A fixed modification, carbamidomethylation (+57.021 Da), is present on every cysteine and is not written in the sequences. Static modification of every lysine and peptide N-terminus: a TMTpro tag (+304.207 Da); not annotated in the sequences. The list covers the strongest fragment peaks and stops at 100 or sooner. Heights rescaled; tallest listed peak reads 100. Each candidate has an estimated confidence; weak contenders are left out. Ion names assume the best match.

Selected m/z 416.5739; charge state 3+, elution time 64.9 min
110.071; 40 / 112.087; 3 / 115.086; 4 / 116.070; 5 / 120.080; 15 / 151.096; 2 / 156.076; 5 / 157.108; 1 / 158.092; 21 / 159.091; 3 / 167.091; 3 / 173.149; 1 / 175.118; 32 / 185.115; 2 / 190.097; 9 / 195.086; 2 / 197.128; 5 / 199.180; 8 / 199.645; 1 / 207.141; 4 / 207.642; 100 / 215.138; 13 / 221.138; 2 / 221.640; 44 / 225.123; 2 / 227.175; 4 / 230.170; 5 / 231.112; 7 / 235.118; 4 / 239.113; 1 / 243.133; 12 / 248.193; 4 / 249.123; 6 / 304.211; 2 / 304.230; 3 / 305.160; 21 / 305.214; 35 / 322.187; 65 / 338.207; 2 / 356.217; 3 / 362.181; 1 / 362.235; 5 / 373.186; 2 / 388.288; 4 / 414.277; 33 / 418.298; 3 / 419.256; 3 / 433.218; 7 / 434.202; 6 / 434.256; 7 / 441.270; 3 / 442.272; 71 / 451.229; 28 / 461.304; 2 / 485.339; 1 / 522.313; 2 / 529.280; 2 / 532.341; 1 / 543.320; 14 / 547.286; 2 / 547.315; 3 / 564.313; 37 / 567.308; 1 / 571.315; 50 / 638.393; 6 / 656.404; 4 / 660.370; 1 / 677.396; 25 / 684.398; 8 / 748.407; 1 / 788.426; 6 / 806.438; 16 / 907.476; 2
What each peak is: 175.118 is y1 | 322.187 is y2 | 451.229 is y3 | 564.313 is y4 | 677.396 is y5 | 806.438 is y6 | 442.272 is b1 | 221.640 is b1 2+ | 571.315 is b2 | 684.398 is b3 | 157.108 is y1-H2O | 158.092 is y1-NH3 | 305.160 is y2-NH3 | 433.218 is y3-H2O | 434.202 is y3-NH3 | 547.286 is y4-NH3 | 660.370 is y5-NH3 | 788.426 is y6-H2O | 414.277 is a1 | 543.320 is a2 | 656.404 is a3 | 199.180 is int. LI-CO | 215.138 is int. EL-CO | 225.123 is int. EL-H2O | 227.175 is int. LI | 243.133 is int. EL | 338.207 is int. ELI-H2O | 356.217 is int. ELI | 110.071 is Imm-H | 112.087 is Imm-R-NH3 | 120.080 is Imm-F | 305.214 is whole tag
Top candidate: HELIEFR (firm, 99%)
Molecular formula: C51[13C]7H91N13[15N]2O15; Calculated monoisotopic mass: 1246.6995 Da; Explained intensity: 73%; Backbone bonds with an ion: 6 of 6; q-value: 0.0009; Measured neutral mass: 1246.700 Da; Residues whose order the peaks leave open: none

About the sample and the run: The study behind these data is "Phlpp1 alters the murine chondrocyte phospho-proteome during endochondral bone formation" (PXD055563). This one is from Mus musculus. The sample was digested using trypsin. Spectrometer: Orbitrap Fusion Lumos.